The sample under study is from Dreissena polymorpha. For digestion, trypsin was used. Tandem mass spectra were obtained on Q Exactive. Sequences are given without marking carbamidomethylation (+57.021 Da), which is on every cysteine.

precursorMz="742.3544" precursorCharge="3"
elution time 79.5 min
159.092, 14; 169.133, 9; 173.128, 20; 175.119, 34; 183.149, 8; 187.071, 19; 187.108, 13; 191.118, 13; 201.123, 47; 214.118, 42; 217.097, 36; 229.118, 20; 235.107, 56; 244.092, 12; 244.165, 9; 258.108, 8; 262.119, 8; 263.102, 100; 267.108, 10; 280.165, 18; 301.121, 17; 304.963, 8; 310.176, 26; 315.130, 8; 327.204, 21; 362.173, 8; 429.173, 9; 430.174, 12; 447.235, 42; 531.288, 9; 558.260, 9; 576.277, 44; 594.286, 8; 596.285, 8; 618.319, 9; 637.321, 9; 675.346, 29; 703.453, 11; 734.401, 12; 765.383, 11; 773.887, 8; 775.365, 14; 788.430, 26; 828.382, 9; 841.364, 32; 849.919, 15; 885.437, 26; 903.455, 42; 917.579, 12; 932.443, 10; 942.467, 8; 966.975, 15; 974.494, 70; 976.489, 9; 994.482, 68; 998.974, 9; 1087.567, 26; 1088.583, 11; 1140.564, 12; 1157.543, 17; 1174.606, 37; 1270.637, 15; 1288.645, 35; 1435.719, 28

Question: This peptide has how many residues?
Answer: 20 residues in total.

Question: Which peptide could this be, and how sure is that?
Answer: FDVGGGEQFNSLADLVEHYK
Probability: 0.99

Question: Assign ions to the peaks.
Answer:
ion	m/z
int. SL-CO	173.128
int. GE	187.071
int. SL	201.123
int. VGG	214.118
int. DL	229.118
a2	235.107
int. GGE	244.092
int. EQ	258.108
int. FN	262.119
b2	263.102
int. EH	267.108
y2	310.176
int. GEQ	315.130
b3	362.173
int. EHY	430.174
y3	447.235
y4-H2O	558.260
y4	576.277
y5	675.346
y13-NH3^2	773.887
y6	788.430
y7-H2O	885.437
y7	903.455
y17^2	932.443
y8	974.494
y9	1087.567
y10	1174.606
y11-H2O	1270.637
y11	1288.645
y12	1435.719

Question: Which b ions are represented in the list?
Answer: b2 and b3.

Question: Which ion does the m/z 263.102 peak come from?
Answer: m/z 263.102 is b2: the first 2 residues (FD), charge 1+.